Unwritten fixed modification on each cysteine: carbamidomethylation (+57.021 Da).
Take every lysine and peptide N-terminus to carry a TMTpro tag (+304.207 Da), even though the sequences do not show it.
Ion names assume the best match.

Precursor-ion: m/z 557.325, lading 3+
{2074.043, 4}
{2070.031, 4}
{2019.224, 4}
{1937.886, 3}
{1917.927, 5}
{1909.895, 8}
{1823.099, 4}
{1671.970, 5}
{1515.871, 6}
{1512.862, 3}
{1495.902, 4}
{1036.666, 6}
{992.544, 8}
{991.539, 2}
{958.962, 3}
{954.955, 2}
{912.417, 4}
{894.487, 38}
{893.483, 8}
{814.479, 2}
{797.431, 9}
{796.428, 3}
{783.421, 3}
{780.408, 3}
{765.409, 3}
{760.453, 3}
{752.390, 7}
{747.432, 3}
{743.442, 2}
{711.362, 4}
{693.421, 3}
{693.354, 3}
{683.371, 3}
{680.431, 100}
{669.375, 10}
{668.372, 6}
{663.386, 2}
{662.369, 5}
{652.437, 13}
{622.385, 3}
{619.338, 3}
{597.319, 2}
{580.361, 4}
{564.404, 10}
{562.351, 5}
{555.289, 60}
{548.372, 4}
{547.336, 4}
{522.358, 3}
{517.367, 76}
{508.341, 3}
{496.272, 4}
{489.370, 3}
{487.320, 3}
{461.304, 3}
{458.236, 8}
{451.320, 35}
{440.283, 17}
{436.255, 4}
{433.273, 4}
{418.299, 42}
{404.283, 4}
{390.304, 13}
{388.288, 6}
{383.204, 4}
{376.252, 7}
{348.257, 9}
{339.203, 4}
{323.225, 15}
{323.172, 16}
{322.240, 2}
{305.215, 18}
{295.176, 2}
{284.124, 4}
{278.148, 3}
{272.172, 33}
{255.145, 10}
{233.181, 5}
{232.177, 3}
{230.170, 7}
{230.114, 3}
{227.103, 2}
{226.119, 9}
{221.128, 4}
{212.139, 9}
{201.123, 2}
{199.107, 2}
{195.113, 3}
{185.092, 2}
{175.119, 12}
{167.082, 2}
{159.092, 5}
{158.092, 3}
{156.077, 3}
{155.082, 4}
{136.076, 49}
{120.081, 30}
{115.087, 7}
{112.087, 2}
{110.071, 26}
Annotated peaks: immonium R-NH3 at 112.087 | immonium Y at 136.076 | int PG at 155.082 | y1-NH3 at 158.092 | y1 at 175.119 | int PP at 195.113 | int EP-CO at 199.107 | int PQ at 226.119 | int EP at 227.103 | y2-NH3 at 255.145 | y2 at 272.172 | y5++ at 278.148 | int PGE at 284.124 | whole tag at 305.215 | int PPQ at 323.172 | int PQL at 339.203 | y3-H2O at 383.204 | a1 at 390.304 | b1 at 418.299 | int PPQL at 436.255 | y4 at 458.236 | a2 at 489.370 | b2 at 517.367 | y5 at 555.289 | a3 at 652.437 | y6 at 668.372 | b3 at 680.431 | y7 at 796.428 | y8 at 893.483
Potential peptides:
  IVYPPQLPGEPR | 99%
PTMs: only the fixed ones
Molecular formula: C72[13C]7H125N17[15N]2O20
Calculated mass: 1668.9524 Da
Matched intensity: 54%
Backbone bonds with an ion: 10 of 11
Protein match: Large ribosomal subunit protein uL22m (Mrpl22, P0C2C0)
Residues: 51-62
Taxon: Rattus norvegicus
Precursor neutral mass: 1668.953 Da

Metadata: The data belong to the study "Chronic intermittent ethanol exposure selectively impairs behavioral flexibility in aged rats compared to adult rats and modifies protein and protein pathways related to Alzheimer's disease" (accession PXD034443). This sample is of Rattus norvegicus origin. Recorded for this sample: material: hippocampus; time: aged (70 weeks old at start); tmt mix: ethanol gavage and water gavage rats; fraction: 9. The peptides come from proteins digested with trypsin. The measurements were made on Q Exactive HF.